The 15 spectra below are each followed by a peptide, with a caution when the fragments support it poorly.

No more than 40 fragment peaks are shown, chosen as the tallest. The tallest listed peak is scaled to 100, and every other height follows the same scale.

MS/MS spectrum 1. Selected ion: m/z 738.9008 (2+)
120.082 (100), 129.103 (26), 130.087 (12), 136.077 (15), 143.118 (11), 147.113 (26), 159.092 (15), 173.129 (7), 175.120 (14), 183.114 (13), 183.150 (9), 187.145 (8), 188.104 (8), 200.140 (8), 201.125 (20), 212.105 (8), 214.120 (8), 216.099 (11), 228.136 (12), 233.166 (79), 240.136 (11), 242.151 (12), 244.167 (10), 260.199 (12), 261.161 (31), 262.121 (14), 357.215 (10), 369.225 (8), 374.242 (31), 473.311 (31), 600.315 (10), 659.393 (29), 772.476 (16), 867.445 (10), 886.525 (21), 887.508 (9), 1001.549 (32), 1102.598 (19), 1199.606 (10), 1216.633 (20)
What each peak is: 147.113 [y1] | 260.199 [y2] | 374.242 [y3] | 473.311 [y4] | 659.393 [y5] | 772.476 [y6] | 887.508 [y7] | 1001.549 [y8] | 1102.598 [y9] | 1216.633 [y10] | 261.161 [b2] | 129.103 [y1-H2O] | 130.087 [y1-NH3] | 357.215 [y3-NH3] | 600.315 [y10-NH3++] | 1199.606 [b10-H2O] | 233.166 [a2] | 188.104 [NT-CO internal] | 200.140 [NL-CO internal] | 214.120 [VN internal] | 216.099 [NT internal] | 228.136 [NL internal] | 262.121 [FN internal] | 120.082 [Imm-F] | 159.092 [Imm-W]
Proposed sequence: IFNTNN(+0.98)LWVNLK, 0.55; IFNTN(+0.98)NLWVNLK, 0.40
Too few site-determining ions to place the modification firmly.

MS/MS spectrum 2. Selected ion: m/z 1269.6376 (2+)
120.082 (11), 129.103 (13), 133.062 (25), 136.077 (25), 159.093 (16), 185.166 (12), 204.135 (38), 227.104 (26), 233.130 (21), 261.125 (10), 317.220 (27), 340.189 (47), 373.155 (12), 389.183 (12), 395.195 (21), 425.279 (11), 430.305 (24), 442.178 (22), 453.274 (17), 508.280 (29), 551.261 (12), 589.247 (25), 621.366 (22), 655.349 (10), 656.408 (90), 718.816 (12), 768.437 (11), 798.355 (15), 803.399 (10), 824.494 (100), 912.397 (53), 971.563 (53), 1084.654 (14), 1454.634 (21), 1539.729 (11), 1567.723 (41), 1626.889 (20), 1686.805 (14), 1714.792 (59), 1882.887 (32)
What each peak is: 204.135 [y2] | 317.220 [y3] | 430.305 [y4] | 656.408 [y6] | 824.494 [y8] | 971.563 [y9] | 1084.654 [y10] | 1626.889 [y16] | 798.355 [b7] | 912.397 [b8] | 1454.634 [b14] | 1567.723 [b15] | 1714.792 [b16] | 1882.887 [b18] | 129.103 [y1-H2O] | 1539.729 [a15] | 1686.805 [a16] | 227.104 [PE internal] | 340.189 [PEL internal] | 395.195 [PAPE internal] | 453.274 [PELI internal] | 508.280 [PAPEL internal] | 621.366 [PAPELI internal] | 120.082 [Imm-F] | 136.077 [Imm-Y]
Proposed sequence: M(+15.99)S(-18.01)IASFYNPGSDSVIFPAPELIGK, 0.20; M(+15.99)SIAS(-18.01)FYNPGSDSVIFPAPELIGK, 0.20; something unlisted, 0.60
Too few site-determining ions to place the modification firmly.

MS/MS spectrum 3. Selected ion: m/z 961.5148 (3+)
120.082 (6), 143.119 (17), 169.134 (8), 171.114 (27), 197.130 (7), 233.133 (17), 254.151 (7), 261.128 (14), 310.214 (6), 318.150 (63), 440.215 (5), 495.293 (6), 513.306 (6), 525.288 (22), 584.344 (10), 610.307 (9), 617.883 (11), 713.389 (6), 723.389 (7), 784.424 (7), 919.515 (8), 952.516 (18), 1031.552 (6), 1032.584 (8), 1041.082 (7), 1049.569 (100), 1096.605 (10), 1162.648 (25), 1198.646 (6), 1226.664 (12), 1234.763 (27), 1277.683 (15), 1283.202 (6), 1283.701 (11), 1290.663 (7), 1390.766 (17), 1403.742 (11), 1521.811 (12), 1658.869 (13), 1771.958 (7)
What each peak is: 513.306 [y5] | 584.344 [y6] | 713.389 [y7] | 784.424 [y8] | 952.516 [y10] | 1049.569 [y11] | 525.288 [y11++] | 1162.648 [y12] | 1277.683 [y13] | 1390.766 [y14] | 1521.811 [y15] | 1658.869 [y16] | 1771.958 [y17] | 1041.082 [y20++] | 1226.664 [y24++] | 1283.202 [y25++] | 171.114 [b2] | 318.150 [b3] | 1290.663 [b25++] | 1031.552 [y11-H2O] | 1096.605 [y21-NH3++] | 254.151 [b3-CH4SO] | 495.293 [b6-CH4SO] | 143.119 [a2] | 169.134 [PV-CO internal] | 197.130 [PV internal] | 233.133 [IM(+15.99)-CO internal] | 261.128 [IM(+15.99) internal] | 310.214 [PVI internal] | 440.215 [DQPV internal] | 1283.701 [y25++ iso1]
Proposed sequence: GIM(+15.99)LGADQPVILHMLDIPPAAEALN(-17.03)GVK, 0.70; something unlisted, 0.30

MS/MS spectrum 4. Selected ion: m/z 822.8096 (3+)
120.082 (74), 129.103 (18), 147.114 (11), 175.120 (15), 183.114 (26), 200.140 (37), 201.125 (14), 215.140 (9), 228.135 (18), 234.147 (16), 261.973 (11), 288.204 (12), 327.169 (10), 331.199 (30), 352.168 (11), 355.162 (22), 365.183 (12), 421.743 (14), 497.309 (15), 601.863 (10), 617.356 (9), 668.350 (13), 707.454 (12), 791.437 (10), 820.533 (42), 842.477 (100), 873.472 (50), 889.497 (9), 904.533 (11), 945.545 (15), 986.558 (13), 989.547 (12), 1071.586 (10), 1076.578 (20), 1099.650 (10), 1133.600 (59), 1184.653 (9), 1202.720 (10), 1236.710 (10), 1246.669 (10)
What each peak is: 175.120 [y1] | 288.204 [y2] | 842.477 [y7] | 421.743 [y7++] | 989.547 [y8] | 1076.578 [y9] | 1133.600 [y10] | 497.309 [b4] | 707.454 [b6] | 820.533 [b7] | 1202.720 [b11-H2O] | 601.863 [b11-H2O++] | 129.103 [a1] | 183.114 [TV-H2O internal] | 200.140 [LN-CO internal] | 201.125 [TV internal] | 215.140 [TI internal] | 228.135 [LN internal] | 327.169 [PQT internal] | 120.082 [Imm-F]
Proposed sequence: (+27.99)-KLNLPILPTTTIGSFPQTVELR, 0.30; something unlisted, 0.70

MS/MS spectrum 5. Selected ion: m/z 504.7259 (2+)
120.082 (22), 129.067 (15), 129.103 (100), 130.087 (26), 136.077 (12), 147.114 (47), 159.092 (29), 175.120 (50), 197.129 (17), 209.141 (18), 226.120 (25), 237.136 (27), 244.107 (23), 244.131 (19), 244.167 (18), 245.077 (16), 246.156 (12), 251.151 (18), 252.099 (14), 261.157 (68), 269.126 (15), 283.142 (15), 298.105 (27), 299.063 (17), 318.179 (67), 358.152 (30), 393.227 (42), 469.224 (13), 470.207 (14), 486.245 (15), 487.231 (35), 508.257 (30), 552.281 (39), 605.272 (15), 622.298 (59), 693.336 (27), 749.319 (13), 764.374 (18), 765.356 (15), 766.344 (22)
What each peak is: 175.120 [y1] | 246.156 [y2] | 393.227 [y3] | 508.257 [y4] | 622.298 [y5] | 693.336 [y6] | 764.374 [y7] | 245.077 [b2] | 605.272 [y5-NH3] | 298.105 [b3-H2O] | 120.082 [Imm-F]
Proposed sequence: EDAANN(+0.98)FAR, 0.98
Elemental formula: C41H61N13O17

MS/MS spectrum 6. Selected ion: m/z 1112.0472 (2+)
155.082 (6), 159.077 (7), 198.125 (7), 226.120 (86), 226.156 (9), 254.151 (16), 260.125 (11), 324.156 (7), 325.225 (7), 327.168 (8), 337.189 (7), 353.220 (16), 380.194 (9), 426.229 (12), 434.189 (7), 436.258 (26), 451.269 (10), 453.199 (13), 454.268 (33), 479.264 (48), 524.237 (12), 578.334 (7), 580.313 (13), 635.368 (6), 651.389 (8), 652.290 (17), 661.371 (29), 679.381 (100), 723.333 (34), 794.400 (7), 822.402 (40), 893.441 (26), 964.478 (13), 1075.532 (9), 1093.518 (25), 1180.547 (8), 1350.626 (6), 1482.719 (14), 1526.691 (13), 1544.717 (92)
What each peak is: 652.290 [y7] | 723.333 [y8] | 822.402 [y9] | 893.441 [y10] | 964.478 [y11] | 1350.626 [y15] | 1544.717 [y17] | 426.229 [b4] | 580.313 [b6] | 679.381 [b7] | 159.077 [y2-H2O] | 260.125 [y3-H2O] | 434.189 [y5-H2O] | 1526.691 [y17-H2O] | 661.371 [b7-H2O] | 651.389 [a7] | 254.151 [PGV internal] | 324.156 [PPE internal] | 327.168 [TPQ internal] | 380.194 [PQPG internal] | 453.199 [PPEE internal] | 479.264 [PQPGV internal] | 524.237 [PPEEA internal]
Proposed sequence: VTPQPGVPPEEAGAAVAAESSTGT, 0.60; something unlisted, 0.40

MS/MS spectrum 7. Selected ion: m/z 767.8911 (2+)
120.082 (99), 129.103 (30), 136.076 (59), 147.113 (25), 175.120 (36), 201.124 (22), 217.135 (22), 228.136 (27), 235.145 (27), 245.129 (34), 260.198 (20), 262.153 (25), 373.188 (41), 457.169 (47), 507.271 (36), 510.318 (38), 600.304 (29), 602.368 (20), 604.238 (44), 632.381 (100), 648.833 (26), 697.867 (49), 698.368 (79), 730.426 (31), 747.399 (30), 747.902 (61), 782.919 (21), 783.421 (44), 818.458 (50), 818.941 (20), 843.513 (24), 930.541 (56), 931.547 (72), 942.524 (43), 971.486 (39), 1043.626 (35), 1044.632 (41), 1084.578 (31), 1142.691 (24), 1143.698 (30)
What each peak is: 147.113 [y1] | 260.198 [y2] | 632.381 [y5] | 818.458 [y6] | 931.547 [y7] | 457.169 [b4] | 604.238 [b5] | 129.103 [y1-H2O] | 373.188 [PFQ internal] | 120.082 [Imm-F]
Proposed sequence: (+27.99)-EANNFLWPFQLK, 0.90
Elemental formula: C74H103N17O19

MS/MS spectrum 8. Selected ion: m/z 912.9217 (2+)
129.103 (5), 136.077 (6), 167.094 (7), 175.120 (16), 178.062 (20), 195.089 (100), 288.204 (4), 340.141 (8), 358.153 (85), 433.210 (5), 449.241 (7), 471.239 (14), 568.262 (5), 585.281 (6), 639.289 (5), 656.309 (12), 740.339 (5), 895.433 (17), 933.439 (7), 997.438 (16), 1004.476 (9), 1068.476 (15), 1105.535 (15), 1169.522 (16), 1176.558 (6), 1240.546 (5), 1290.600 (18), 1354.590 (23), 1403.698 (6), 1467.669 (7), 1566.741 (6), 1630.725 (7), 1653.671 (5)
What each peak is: 997.438 [y8] | 1068.476 [y9] | 1169.522 [y10] | 1240.546 [y11] | 1354.590 [y12] | 1467.669 [y13] | 1630.725 [y14] | 195.089 [b2] | 358.153 [b3] | 471.239 [b4] | 585.281 [b5] | 656.309 [b6] | 129.103 [y1-H2O] | 933.439 [y8-CH4SO] | 1004.476 [y9-CH4SO] | 1176.558 [y11-CH4SO] | 1290.600 [y12-CH4SO] | 1403.698 [y13-CH4SO] | 340.141 [b3-H2O] | 568.262 [b5-NH3] | 639.289 [b6-NH3] | 740.339 [b7-NH3] | 167.094 [a2] | 136.077 [Imm-Y]
Proposed sequence: GHYLNATAGTC(+57.02)E(+14.02)EM(+15.99)IK, 0.10; GHYLNATAGTC(+57.02)E(+14.02)EM(+15.99)LK, 0.10; GHYLNATAGTC(+57.02)EE(+14.02)M(+15.99)IK, 0.10; something unlisted, 0.70

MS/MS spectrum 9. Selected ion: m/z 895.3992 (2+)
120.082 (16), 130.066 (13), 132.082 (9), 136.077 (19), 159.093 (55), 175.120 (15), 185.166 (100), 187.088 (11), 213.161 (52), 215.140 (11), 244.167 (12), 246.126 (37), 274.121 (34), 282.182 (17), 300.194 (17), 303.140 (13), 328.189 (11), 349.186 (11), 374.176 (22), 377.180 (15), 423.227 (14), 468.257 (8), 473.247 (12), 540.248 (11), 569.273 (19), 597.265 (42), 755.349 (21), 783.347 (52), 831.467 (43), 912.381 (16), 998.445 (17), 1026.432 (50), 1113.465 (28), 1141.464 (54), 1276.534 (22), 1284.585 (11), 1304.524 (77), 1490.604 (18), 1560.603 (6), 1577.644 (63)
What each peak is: 175.120 [y1] | 377.180 [y3] | 540.248 [y4] | 597.265 [y5] | 783.347 [y6] | 912.381 [y7] | 1026.432 [y8] | 1141.464 [y9] | 1304.524 [y10] | 1490.604 [y11] | 1577.644 [y12] | 213.161 [b2] | 300.194 [b3] | 1560.603 [y12-NH3] | 282.182 [b3-H2O] | 185.166 [a2] | 246.126 [SW-CO internal] | 274.121 [SW internal] | 136.077 [Imm-Y] | 159.093 [Imm-W]
Proposed sequence: LVSWYDNEWGYSS(+27.99)R, 0.45; LVSWYDNEWGYS(+27.99)SR, 0.45
Too few site-determining ions to place the modification firmly.

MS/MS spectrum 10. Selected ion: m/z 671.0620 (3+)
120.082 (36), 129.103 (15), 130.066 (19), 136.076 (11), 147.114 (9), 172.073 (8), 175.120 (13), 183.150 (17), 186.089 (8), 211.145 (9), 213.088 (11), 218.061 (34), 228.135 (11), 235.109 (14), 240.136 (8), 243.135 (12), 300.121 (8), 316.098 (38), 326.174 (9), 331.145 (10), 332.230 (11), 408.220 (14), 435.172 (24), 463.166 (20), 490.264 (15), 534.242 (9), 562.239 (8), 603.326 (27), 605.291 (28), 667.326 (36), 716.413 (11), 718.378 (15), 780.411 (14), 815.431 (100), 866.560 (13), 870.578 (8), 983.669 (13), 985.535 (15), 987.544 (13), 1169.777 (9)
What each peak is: 147.114 [y1] | 332.230 [y2] | 870.578 [y7] | 983.669 [y8] | 1169.777 [y10] | 218.061 [b2] | 331.145 [b3] | 129.103 [y1-H2O]
Proposed sequence: GC(+57.02)IVSPDLSVLNLVIVK(+57.02)K, 0.40; something unlisted, 0.60

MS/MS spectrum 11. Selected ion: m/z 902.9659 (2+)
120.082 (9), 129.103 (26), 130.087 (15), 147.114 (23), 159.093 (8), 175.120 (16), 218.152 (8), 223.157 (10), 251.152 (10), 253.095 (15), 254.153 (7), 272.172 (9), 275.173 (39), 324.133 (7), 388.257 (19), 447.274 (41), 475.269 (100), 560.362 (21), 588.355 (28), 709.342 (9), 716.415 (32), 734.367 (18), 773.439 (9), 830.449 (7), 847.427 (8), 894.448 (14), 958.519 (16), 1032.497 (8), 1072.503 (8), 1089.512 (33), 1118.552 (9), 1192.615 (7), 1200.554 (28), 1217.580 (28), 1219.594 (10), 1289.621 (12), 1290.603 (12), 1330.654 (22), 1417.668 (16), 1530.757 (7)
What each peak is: 147.114 [y1] | 218.152 [y2] | 275.173 [y3] | 388.257 [y4] | 847.427 [y8] | 1032.497 [y10] | 1089.512 [y11] | 1217.580 [y12] | 1330.654 [y13] | 734.367 [y14++] | 475.269 [b4] | 588.355 [b5] | 716.415 [b6] | 773.439 [b7] | 830.449 [b8] | 958.519 [b9] | 1118.552 [b10] | 1289.621 [b12] | 1417.668 [b13] | 709.342 [b13++] | 1530.757 [b14] | 129.103 [y1-H2O] | 130.087 [y1-NH3] | 1072.503 [y11-NH3] | 1200.554 [y12-NH3] | 447.274 [a4] | 560.362 [a5] | 894.448 [precursor-NH3++] | 223.157 [LH-CO internal] | 251.152 [LH internal]
Proposed sequence: (-18.01)-EILHIQGGQC(+57.02)GNQIGAK, 0.70; something unlisted, 0.30

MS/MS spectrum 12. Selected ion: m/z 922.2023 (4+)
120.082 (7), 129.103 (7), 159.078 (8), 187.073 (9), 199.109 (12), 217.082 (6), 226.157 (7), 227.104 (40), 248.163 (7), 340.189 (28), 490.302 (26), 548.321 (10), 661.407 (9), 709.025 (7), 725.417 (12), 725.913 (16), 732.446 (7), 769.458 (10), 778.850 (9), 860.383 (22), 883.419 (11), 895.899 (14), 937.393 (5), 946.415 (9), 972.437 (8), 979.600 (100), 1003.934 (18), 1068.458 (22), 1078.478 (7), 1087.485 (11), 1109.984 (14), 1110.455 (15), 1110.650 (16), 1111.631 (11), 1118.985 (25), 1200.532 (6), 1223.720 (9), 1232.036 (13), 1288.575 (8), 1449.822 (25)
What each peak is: 248.163 [y2] | 769.458 [y7] | 979.600 [y9] | 490.302 [y9++] | 1110.650 [y10] | 1223.720 [y11] | 1449.822 [y13] | 725.417 [y13++] | 226.157 [b2] | 883.419 [b9] | 778.850 [b15++] | 860.383 [b16++] | 895.899 [b17++] | 946.415 [b18++] | 1003.934 [b19++] | 1068.458 [b20++] | 1118.985 [b21++] | 1232.036 [b23++] | 1288.575 [b24++] | 129.103 [y1-H2O] | 1109.984 [b21-H2O++] | 1110.455 [b21-NH3++] | 199.109 [TP internal] | 217.082 [TD internal] | 227.104 [PE internal] | 340.189 [PEL internal] | 548.321 [PLTHV internal] | 661.407 [PLTHVL internal] | 120.082 [Imm-F] | 725.913 [y13++ iso1]
Proposed sequence: KPEEVGAGDQGHM(+15.99)FGYATDETPELMPLTHVLATK, 0.35; KPEDIGAGDQGHM(+15.99)FGYATDETPELMPLTHVLATK, 0.05; something unlisted, 0.60

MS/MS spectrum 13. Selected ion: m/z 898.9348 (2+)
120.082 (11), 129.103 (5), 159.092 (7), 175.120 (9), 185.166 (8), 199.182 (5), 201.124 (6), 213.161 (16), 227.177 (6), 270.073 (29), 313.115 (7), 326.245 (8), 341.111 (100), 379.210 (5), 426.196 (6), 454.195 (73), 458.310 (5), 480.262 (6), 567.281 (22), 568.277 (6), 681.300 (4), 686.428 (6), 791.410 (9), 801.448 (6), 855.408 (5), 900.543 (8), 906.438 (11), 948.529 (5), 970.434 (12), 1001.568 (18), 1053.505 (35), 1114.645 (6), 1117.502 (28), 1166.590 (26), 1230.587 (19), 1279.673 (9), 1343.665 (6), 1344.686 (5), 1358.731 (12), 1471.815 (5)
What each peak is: 175.120 [y1] | 379.210 [y3] | 480.262 [y4] | 855.408 [y7] | 970.434 [y8] | 1117.502 [y9] | 1230.587 [y10] | 1343.665 [y11] | 270.073 [b3] | 341.111 [b4] | 454.195 [b5] | 567.281 [b6] | 791.410 [y7-CH4SO] | 906.438 [y8-CH4SO] | 1053.505 [y9-CH4SO] | 1166.590 [y10-CH4SO] | 1279.673 [y11-CH4SO] | 313.115 [a4] | 199.182 [LL-CO internal] | 227.177 [LL internal] | 120.082 [Imm-F]
Proposed sequence: DN(-17.03)GALLIFDEVM(+15.99)TGFR, 0.70; something unlisted, 0.30

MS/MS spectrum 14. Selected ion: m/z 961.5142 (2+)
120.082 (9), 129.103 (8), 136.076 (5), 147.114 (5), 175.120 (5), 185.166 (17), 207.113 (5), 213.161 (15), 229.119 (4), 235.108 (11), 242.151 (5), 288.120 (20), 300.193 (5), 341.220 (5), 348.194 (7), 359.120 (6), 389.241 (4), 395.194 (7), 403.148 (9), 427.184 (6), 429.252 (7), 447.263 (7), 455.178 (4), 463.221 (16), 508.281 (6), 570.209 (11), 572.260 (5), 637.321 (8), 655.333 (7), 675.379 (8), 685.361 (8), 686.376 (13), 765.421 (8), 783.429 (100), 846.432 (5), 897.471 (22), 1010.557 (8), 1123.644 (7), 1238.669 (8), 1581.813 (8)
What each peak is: 147.114 [y1] | 389.241 [y3] | 686.376 [y6] | 783.429 [y7] | 897.471 [y8] | 1010.557 [y9] | 1123.644 [y10] | 1238.669 [y11] | 1581.813 [y14] | 213.161 [b2] | 341.220 [b3] | 129.103 [y1-H2O] | 765.421 [y7-H2O] | 846.432 [y15-H2O++] | 185.166 [a2] | 229.119 [DI internal] | 242.151 [LQ internal] | 359.120 [QN(+0.98)D internal] | 395.194 [PPAE internal] | 508.281 [PPAEL internal] | 637.321 [PPAELE internal]
Proposed sequence: VLQN(+0.98)DIDLLNPPAELEK, 0.95
Elemental formula: C85H140N20O30

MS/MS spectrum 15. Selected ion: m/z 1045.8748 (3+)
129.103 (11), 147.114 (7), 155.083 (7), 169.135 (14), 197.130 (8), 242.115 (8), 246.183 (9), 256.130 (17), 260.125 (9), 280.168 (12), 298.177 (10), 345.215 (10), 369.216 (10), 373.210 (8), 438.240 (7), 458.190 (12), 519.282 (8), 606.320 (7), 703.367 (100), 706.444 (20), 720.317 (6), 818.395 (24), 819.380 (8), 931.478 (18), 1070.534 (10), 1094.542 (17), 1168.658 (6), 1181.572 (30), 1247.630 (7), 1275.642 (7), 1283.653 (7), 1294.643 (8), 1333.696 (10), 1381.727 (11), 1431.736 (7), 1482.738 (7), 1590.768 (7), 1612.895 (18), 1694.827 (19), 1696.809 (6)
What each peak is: 147.114 [y1] | 246.183 [y2] | 519.282 [y5] | 606.320 [y6] | 703.367 [y7] | 818.395 [y8] | 931.478 [y9] | 1094.542 [y10] | 1181.572 [y11] | 1482.738 [y14] | 1694.827 [y16] | 1247.630 [y24++] | 1333.696 [y26++] | 1431.736 [y28++] | 129.103 [y1-H2O] | 155.083 [b2-H2O] | 256.130 [b3-H2O] | 169.135 [PV-CO internal] | 197.130 [PV internal] | 242.115 [TAS-H2O internal] | 260.125 [TAS internal] | 280.168 [TPV-H2O internal] | 298.177 [TPV internal] | 369.216 [PVTA internal] | 373.210 [TASI internal] | 458.190 [PSTGD internal]
Proposed sequence: ATTPVTASISVGDKLPDSTLSYLDPSTGDVK, 0.99
Elemental formula: C136H223N33O51
Specificity: one end was not made by the enzyme

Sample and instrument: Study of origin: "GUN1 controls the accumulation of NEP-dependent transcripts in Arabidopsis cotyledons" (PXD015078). Organism(s): Arabidopsis thaliana. The protein sample was treated with trypsin for digestion. The spectra were recorded on Q Exactive.